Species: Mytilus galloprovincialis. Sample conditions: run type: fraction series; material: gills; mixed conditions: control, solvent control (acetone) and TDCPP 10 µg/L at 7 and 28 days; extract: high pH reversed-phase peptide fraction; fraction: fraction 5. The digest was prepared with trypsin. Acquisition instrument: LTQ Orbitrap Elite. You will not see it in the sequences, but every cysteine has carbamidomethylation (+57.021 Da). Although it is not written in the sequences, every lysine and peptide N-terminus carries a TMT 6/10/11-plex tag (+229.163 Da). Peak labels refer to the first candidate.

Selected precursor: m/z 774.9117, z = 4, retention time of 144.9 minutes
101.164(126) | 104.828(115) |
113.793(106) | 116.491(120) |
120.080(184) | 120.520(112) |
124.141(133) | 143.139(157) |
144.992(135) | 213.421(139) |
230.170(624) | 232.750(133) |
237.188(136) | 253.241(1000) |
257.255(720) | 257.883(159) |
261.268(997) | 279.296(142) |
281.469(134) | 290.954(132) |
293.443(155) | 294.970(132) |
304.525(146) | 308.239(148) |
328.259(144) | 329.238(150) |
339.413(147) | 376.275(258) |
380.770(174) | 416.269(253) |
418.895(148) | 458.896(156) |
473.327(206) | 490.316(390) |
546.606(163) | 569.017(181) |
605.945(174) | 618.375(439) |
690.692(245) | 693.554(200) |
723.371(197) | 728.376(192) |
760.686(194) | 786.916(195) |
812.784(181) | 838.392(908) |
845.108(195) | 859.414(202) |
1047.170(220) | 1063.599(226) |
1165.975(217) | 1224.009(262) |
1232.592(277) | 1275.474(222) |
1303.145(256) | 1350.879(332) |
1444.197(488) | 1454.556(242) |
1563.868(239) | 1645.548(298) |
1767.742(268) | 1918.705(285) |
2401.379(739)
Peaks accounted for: immonium F at 120.080, cleaved tag at 230.170, b1+ at 329.238, y1+ at 376.275, b2+ at 416.269, y2+ at 490.316, y3+ at 618.375, b4+ at 723.371, b5+ at 838.392
Likeliest peptide: VSFCDINDEGGKETLQNLQNK
Confidence: probable, 90%
Modifications: only the fixed ones
Molecular formula: C124[13C]12H221N32[15N]3O44S
Calculated monoisotopic mass: 3095.6166 Da
Matched intensity: 21%
Bonds covered: 7 of 20
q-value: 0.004
Source protein: 15-hydroxyprostaglandin dehydrogenase [NAD(+)] (MGAL_10B088488, A0A8B6E0Z9)
Species: Mytilus galloprovincialis
Precursor neutral mass: 3095.618 Da
Residues whose order the peaks leave open: F3-C4, I6-L18